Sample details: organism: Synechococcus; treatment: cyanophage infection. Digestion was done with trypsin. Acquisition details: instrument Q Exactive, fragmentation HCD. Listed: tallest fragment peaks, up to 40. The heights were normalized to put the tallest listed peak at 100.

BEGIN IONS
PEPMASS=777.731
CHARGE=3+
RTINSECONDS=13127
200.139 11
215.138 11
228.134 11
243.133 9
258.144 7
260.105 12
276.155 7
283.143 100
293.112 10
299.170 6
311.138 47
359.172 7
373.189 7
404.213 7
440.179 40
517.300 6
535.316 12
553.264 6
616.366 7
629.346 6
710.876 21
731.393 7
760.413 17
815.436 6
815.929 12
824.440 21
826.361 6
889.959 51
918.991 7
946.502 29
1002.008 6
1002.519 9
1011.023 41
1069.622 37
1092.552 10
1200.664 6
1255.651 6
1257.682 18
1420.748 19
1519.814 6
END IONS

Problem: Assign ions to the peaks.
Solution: [(200.139, "int(QV-CO)"), (215.138, "int(EI-CO)"), (228.134, "int(QV)"), (243.133, "int(EI)"), (258.144, "y(2)-H2O"), (260.105, "int(MQ)"), (276.155, "y(2)"), (283.143, "a(2)"), (293.112, "int(YE)"), (311.138, "b(2)"), (359.172, "int(MQV)"), (373.189, "int(IMQ)"), (404.213, "y(3)"), (440.179, "b(3)"), (517.300, "y(4)"), (535.316, "y(9) 2+"), (553.264, "b(4)"), (616.366, "y(5)"), (629.346, "y(11) 2+"), (710.876, "y(12) 2+"), (731.393, "y(6)"), (760.413, "y(13) 2+"), (815.436, "y(14)-H2O 2+"), (815.929, "y(14)-NH3 2+"), (824.440, "y(14) 2+"), (889.959, "y(15) 2+"), (946.502, "y(16) 2+"), (1002.008, "y(17)-H2O 2+"), (1002.519, "y(17)-NH3 2+"), (1011.023, "y(17) 2+"), (1069.622, "y(9)"), (1092.552, "y(18) 2+"), (1200.664, "y(10)"), (1257.682, "y(11)"), (1420.748, "y(12)"), (1519.814, "y(13)")]

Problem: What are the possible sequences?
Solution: FYEIMQVYGMPLKDVIQEK
Chance of being right: 0.99

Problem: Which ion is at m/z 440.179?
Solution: The m/z 440.179 peak is b(3), meaning the first 3 residues (FYE), charge 1+.

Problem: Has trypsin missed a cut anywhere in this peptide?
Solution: 1 skipped, after K13.

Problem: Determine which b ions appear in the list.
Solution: b2, b3 and b4.